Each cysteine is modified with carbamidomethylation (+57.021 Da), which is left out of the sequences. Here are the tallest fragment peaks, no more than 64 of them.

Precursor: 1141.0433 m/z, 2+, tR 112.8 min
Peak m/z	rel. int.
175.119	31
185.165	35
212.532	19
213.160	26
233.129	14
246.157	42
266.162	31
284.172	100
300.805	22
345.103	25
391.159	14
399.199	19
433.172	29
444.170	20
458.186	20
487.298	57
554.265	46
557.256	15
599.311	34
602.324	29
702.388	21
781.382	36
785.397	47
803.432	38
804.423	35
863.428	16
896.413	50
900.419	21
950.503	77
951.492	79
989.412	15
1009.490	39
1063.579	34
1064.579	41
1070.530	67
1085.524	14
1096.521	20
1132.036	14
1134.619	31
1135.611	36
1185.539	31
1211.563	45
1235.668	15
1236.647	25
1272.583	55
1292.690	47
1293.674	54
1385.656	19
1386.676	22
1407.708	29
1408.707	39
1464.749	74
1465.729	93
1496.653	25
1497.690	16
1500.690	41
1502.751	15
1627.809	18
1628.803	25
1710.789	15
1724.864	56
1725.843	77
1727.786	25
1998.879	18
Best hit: KYFDQVDISN(+0.98)GLDWSLDHK (almost certain)
Theoretical neutral mass: 2280.0699 Da
Bond coverage: 11 of 18
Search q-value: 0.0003
Protein match: Regucalcin (Rgn, Q03336)
Location: 145-163
Species: Rattus norvegicus
Order not shown by the fragments: K1-D4, Q5-V6, G11-L12, S15-L16, H18-K19
Ion assignments: {"266.162": "y2-H2O+", "284.172": "y2+", "391.159": "internal-FDQ", "399.199": "y3+", "458.186": "internal-DQVD", "554.265": "b4+", "599.311": "y5+", "781.382": "b6+", "785.397": "y6+", "896.413": "b7+", "900.419": "y7+", "1009.490": "b8+", "1070.530": "y9+", "1096.521": "b9+", "1132.036": "precursor-H2O++", "1185.539": "y10+", "1211.563": "b10+", "1272.583": "y11+", "1385.656": "y12+", "1500.690": "y13+", "1710.789": "y15-NH3+"}

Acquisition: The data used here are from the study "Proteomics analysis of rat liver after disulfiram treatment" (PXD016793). The sample originates from Rattus norvegicus. Conditions of this sample: strain: Sprague-Dawley; material: liver; treatment: none (standard diet alone); dose: 0 mg/kg body weight; medium: standard diet; time: 12 weeks. Proteolysis: trypsin. Instrument used: Q Exactive. Fragmentation used: HCD.